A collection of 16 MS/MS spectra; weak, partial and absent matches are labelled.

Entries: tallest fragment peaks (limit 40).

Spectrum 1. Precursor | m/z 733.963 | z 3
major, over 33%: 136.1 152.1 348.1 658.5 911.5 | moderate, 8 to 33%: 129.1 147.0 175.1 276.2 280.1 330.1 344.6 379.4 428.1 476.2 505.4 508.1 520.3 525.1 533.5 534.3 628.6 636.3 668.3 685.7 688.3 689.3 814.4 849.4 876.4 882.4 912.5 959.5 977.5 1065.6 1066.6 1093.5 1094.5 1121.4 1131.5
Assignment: no confident match

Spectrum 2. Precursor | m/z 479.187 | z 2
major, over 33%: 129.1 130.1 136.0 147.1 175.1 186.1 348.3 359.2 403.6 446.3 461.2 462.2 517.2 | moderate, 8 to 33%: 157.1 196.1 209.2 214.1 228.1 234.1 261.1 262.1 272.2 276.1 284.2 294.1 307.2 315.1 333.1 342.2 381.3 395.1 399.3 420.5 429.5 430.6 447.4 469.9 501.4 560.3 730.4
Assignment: GS(+79.97)SEASPSR - moderate; GSS(+79.97)EASPSR - very low
The site of the modification is ambiguous.
What each peak is (first sequence): 157.1 y1-H2O, 175.1 y1, 214.1 b3-H3PO4, 262.1 y2, 284.2 a3, 294.1 b3-H2O, 342.2 y3-NH3, 359.2 y3, 446.3 y4, 501.4 b6-H3PO4, 517.2 y5

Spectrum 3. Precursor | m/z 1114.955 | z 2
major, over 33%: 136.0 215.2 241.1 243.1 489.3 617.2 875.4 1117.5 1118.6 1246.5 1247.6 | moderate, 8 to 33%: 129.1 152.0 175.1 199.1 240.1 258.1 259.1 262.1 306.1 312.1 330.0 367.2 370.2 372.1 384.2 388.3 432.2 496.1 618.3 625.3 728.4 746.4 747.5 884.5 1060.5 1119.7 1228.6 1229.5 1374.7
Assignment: IEEEGS(+79.97)EQEGGQEEGAGGLSR picked at isotope +1 - very high
Theoretical neutral mass: 2226.8914 Da
What each peak is: 175.1 y1, 215.2 a2, 243.1 b2, 262.1 y2, 372.1 b3, 432.2 y4, 489.3 y5, 617.2 y7, 618.3 y7 iso1, 746.4 y8, 747.5 y8 iso1, 875.4 y9, 1060.5 y11, 1117.5 y12, 1118.6 y12 iso1, 1228.6 y13-H2O, 1229.5 y13-NH3, 1246.5 y13, 1247.6 y13 iso1, 1374.7 y14

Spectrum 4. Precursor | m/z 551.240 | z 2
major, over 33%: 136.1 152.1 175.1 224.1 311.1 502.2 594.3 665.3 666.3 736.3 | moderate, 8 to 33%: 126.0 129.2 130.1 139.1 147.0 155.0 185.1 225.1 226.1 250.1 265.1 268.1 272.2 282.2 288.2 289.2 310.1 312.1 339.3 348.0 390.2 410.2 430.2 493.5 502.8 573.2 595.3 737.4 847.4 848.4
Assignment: S(+79.97)PTAAGFSQR - high; SPT(+79.97)AAGFSQR - very low
The site of the modification is ambiguous.
Theoretical neutral mass: 1100.4652 Da
What each peak is (first sequence): 175.1 y1, 265.1 b2, 268.1 b3-H3PO4, 339.3 b4-H3PO4, 348.0 b3-H2O, 390.2 y3, 410.2 b5-H3PO4, 502.2 parent-H3PO4++, 594.3 y5, 595.3 y5 iso1, 665.3 y6, 666.3 y6 iso1, 736.3 y7, 737.4 y7 iso1

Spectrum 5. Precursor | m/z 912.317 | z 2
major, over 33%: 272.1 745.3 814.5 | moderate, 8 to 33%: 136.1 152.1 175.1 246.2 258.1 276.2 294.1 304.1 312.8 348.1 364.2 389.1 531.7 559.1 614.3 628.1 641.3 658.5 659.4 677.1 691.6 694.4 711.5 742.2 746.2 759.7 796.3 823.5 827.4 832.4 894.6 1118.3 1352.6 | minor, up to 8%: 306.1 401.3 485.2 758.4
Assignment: HS(+79.97)S(+79.97)PHQSEDEEEPR - high
Theoretical neutral mass: 1822.6197 Da
What each peak is: 175.1 y1, 272.1 y2, 401.3 y3, 641.3 y5-H2O, 677.1 y11++, 711.5 y12-H3PO4++, 823.5 b7-H3PO4, 1118.3 y9, 1352.6 y11

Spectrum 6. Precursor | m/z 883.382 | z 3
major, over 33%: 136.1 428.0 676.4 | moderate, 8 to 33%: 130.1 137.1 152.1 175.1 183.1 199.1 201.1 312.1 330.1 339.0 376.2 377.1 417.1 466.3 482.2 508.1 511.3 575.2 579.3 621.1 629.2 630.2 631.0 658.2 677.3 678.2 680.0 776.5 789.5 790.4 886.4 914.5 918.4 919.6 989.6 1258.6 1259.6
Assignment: no confident match

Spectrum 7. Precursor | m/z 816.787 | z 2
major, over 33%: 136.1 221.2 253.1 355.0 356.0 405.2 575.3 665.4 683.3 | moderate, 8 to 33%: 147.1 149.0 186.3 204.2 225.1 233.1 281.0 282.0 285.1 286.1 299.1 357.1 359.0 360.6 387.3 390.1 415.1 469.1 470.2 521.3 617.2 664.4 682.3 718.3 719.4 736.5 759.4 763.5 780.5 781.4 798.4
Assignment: no reliable match

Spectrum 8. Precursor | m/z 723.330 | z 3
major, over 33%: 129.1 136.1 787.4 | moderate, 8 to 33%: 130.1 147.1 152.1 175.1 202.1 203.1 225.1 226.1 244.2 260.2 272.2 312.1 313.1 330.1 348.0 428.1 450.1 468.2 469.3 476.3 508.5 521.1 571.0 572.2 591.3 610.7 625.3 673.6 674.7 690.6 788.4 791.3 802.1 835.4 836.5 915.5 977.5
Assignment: HSSSS(+79.97)PVSGTMDKPVDLSTR - moderate; HSSS(+79.97)SPVSGTMDKPVDLSTR - very low; HSSSSPVS(+79.97)GTMDKPVDLSTR - very low; HSSSSPVSGT(+79.97)MDKPVDLSTR - very low
The site of the modification is ambiguous.
What each peak is (first sequence): 175.1 y1, 225.1 b2, 312.1 b3, 468.2 b5-H3PO4, 476.3 y4, 591.3 y5, 787.4 y7, 788.4 y7 iso1, 802.1 y15++, 836.5 y16-H3PO4++, 915.5 y8

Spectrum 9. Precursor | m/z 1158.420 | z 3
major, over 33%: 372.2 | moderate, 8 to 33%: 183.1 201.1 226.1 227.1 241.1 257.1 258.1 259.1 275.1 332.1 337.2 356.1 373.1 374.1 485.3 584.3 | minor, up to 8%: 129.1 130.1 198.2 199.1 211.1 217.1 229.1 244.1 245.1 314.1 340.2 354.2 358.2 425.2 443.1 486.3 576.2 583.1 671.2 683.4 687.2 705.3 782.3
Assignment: unidentified

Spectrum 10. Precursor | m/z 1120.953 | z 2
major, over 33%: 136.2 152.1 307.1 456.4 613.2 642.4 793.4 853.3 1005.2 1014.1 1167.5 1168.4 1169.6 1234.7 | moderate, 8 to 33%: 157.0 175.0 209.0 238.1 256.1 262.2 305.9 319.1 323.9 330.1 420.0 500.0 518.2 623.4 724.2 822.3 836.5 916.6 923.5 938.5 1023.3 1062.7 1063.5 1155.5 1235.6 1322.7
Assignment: DS(+79.97)LSTHTSPSQS(+79.97)PNSVHGSR - very low; DSLS(+79.97)THTS(+79.97)PSQSPNSVHGSR - very low; DSLS(+79.97)THTSPSQS(+79.97)PNSVHGSR - very low; DSLST(+79.97)HTSPSQS(+79.97)PNSVHGSR - very low
The site of the modification is ambiguous.
What each peak is (first sequence): 157.0 y1-H2O, 175.0 y1, 262.2 y2, 319.1 y3, 456.4 y4, 623.4 b6-H3PO4, 642.4 y6, 724.2 b7-H3PO4, 822.3 b7, 836.5 y8-NH3, 853.3 y8, 923.5 y17++, 1234.7 y12-H3PO4

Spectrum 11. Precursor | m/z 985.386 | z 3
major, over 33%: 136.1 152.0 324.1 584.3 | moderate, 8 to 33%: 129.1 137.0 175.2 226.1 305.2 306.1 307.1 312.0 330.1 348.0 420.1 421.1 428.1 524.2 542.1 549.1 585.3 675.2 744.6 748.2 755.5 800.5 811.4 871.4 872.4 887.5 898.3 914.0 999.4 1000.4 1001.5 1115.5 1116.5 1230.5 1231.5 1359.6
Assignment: unidentified

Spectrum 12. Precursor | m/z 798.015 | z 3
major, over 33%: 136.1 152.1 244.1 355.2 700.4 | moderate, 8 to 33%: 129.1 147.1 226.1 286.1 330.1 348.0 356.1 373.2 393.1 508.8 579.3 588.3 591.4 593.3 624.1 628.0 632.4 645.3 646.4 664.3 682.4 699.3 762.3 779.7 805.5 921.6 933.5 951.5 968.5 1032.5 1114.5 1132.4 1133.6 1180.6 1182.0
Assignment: RES(+79.97)PPAGQKT(+79.97)PDSGHVSQEPK - very high
Theoretical neutral mass: 2391.0257 Da
What each peak is: 129.1 a1 or y1-H2O, 147.1 y1, 226.1 y2-H2O, 244.1 y2, 286.1 b2, 355.2 b3-H3PO4, 356.1 b3-H3PO4 iso1, 373.2 y3, 588.3 y5, 632.4 y12-H3PO4++, 646.4 b11-H2O++, 664.3 b12-H3PO4++, 700.4 b6-H2O, 805.5 b8-H3PO4, 933.5 b9-H3PO4, 951.5 y9-NH3, 968.5 y9, 1114.5 b10-H3PO4 or b20-H2O++, 1180.6 y11

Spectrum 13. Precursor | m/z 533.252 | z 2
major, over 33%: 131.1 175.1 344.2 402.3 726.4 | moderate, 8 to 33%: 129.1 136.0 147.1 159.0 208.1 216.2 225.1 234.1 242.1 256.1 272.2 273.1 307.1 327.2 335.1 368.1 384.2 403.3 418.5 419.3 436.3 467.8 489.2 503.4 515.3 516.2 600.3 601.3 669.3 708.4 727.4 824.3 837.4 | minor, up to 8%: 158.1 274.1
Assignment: IQGS(+79.97)PTPASK - very high
Theoretical neutral mass: 1064.4903 Da
What each peak is: 129.1 y1-H2O, 147.1 y1, 216.2 y2-H2O, 225.1 b2-NH3, 234.1 y2, 242.1 b2, 368.1 b4-H3PO4, 384.2 y4-H2O or y7++, 402.3 y4, 403.3 y4 iso1, 503.4 y5, 600.3 y6, 601.3 y6 iso1, 669.3 y7-H3PO4, 726.4 y8-H3PO4, 727.4 y8-H3PO4 iso1, 824.3 y8

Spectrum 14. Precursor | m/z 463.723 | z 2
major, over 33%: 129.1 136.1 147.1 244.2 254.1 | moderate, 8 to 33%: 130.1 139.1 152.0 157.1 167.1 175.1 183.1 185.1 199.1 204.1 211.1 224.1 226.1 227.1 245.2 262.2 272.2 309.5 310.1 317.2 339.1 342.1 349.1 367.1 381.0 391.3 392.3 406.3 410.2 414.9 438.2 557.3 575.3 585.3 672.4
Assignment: S(+79.97)PSLAFPK - high; SPS(+79.97)LAFPK - very low
The site of the modification is ambiguous.
Theoretical neutral mass: 925.4310 Da
What each peak is (first sequence): 129.1 y1-H2O, 147.1 y1, 167.1 b2-H3PO4, 226.1 y2-H2O, 244.2 y2, 254.1 b3-H3PO4, 367.1 b4-H3PO4, 391.3 y3, 414.9 parent-H3PO4++, 438.2 b5-H3PO4, 575.3 y5, 585.3 b6-H3PO4

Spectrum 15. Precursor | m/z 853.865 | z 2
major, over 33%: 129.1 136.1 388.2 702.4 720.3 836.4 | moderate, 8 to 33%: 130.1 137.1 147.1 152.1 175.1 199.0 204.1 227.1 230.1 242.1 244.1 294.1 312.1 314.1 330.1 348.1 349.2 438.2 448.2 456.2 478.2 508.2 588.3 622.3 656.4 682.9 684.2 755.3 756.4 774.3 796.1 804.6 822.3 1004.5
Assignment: unknown

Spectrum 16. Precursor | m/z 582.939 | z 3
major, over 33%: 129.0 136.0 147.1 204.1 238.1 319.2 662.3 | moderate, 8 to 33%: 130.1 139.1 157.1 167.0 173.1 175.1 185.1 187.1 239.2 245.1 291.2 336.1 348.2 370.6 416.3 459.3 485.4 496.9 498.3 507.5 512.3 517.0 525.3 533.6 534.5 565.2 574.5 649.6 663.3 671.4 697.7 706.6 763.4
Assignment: S(+79.97)PAINFHHTPFVDGK - very high
Theoretical neutral mass: 1745.7927 Da
What each peak is: 129.0 y1-H2O, 147.1 y1, 167.0 b2-H3PO4, 187.1 y2-NH3, 204.1 y2, 238.1 b3-H3PO4, 319.2 y3, 336.1 b3, 534.5 b14+++ or b9-H2O++, 565.2 y5, 662.3 y6, 663.3 y6 iso1, 706.6 y12++, 763.4 y7

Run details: Sample: Mus musculus. Instrument for these spectra: Orbitrap Fusion Lumos. Low-resolution MS/MS; allow 0.5 m/z on fragment masses.